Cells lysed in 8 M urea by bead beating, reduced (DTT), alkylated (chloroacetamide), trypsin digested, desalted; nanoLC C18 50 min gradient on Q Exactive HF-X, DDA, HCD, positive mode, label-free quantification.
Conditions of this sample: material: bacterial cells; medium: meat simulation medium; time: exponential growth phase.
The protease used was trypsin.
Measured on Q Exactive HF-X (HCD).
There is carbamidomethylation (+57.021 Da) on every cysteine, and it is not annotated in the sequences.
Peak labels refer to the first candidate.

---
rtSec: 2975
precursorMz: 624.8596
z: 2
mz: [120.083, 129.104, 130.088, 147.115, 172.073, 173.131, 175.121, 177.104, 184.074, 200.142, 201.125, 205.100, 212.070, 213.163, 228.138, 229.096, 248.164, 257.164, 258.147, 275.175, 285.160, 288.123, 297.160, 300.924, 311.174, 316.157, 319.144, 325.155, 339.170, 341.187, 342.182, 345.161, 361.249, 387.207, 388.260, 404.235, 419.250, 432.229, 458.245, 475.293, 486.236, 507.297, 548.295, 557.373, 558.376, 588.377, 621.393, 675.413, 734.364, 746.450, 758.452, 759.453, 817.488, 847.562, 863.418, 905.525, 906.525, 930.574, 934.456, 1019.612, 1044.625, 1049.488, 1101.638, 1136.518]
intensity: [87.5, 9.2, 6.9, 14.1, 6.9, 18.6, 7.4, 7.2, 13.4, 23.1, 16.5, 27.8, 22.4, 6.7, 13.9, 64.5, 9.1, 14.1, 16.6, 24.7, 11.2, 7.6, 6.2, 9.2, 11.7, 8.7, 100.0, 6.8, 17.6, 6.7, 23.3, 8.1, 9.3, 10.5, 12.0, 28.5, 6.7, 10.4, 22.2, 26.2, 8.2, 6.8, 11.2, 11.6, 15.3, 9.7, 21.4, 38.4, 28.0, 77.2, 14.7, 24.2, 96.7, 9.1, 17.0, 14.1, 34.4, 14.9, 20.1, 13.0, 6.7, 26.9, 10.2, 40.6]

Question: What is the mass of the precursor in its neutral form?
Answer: 1247.705 Da, the result of (m/z minus 1.00728) times 2.

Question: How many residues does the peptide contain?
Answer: Residues: 12.

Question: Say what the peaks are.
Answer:
y1: 147.115
y2: 275.175
y3: 388.260
y4: 475.293
y5: 588.377
y6: 675.413
y7: 746.450
y8: 817.488
y9: 930.574
y10: 1044.625
y11: 1101.638
b2: 205.100
b3: 319.144
b4: 432.229
y1-H2O: 129.104
y1-NH3: 130.088
y2-H2O: 257.164
y2-NH3: 258.147
b5-NH3: 486.236
a2: 177.104
a4: 404.235
int GN: 172.073
int NL-CO: 200.142
int NL: 228.138
int GNL: 285.160
immonium F: 120.083

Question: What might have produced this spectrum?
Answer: FGNLAASLSIQK, very high
Probable co-eluting peptide: ISDAEWEIMR [z=2] - y1 175.121, b2 201.125, b3 316.157, y3 419.250, y4 548.295, y6 863.418, y7 934.456, y8 1049.488, y9 1136.518